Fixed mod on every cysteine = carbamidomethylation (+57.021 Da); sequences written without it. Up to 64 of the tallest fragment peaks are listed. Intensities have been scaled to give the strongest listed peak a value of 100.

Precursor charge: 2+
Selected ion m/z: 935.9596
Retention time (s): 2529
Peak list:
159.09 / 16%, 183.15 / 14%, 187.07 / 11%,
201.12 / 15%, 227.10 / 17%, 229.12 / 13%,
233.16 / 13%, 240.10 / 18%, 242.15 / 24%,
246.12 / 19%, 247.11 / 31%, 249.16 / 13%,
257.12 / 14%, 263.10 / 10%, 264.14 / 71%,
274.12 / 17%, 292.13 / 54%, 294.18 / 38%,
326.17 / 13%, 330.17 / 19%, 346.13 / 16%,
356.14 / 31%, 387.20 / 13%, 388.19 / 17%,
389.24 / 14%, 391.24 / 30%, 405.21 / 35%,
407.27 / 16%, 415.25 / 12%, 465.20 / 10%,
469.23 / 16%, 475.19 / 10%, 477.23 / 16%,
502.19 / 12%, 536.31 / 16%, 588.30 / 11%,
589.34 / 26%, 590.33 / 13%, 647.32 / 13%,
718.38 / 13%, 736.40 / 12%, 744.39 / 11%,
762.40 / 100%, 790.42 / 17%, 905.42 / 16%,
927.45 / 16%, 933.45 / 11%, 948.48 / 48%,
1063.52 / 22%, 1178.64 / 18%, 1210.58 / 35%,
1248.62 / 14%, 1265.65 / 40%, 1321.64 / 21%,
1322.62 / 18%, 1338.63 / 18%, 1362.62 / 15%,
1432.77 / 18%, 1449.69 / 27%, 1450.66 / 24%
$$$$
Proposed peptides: {"QYIQQFDWPEELFK": "confident"}
Elemental formula: C90H123N19O25
Calculated monoisotopic mass: 1869.8938 Da
Explained intensity: 52%
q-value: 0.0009
Fragment annotation: 159.09: imm(W), 227.10: int PE, 242.15: int IQ, 257.12: int QQ, 263.10: int FD, 264.14: a2, 274.12: b2-18, 292.13: b2, 294.18: y2, 356.14: int PEE, 387.20: b3-18, 388.19: b3-17, 405.21: b3, 407.27: y3, 469.23: int PEEL, 536.31: y4, 744.39: y6-18, 762.40: y6, 905.42: b7-18, 927.45: p-17^2, 948.48: y7, 1063.52: y8, 1210.58: y9, 1338.63: y10
Probably co-isolated: ETDFLSNTLNFPTPFK, charge 2, m/z 935.97; its peaks: 346.13: b3, 391.24: y3, 589.34: y5, 736.40: y6, 1265.65: y11

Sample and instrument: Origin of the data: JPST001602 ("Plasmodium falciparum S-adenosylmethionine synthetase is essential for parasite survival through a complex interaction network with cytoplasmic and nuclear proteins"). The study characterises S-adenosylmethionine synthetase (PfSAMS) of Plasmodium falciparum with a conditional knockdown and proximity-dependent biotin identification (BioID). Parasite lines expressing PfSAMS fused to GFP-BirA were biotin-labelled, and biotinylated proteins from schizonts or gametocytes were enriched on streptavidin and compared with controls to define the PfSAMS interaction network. Sample conditions: organism: Plasmodium falciparum; strain: NF54; extract: streptavidin pull-down of biotinylated proteins; method: nanoLC-MS/MS Orbitrap Exploris 480 DDA positive mode. Protein digestion was performed with trypsin. How were the ions fragmented? By HCD.